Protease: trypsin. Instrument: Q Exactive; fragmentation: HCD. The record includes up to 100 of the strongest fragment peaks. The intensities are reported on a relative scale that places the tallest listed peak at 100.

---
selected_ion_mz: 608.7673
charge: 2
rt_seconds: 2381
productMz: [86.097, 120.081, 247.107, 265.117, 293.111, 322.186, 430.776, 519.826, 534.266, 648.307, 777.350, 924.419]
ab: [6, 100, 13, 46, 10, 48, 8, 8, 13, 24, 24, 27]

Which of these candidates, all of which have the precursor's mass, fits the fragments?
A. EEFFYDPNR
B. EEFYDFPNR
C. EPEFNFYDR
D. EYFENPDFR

Choice D, EYFENPDFR.

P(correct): 0.99
Fragment assignments:
- 322.186: y2
- 534.266: y4
- 648.307: y5
- 777.350: y6
- 924.419: y7
- 293.111: b2
- 265.117: a2
- 120.081: immonium F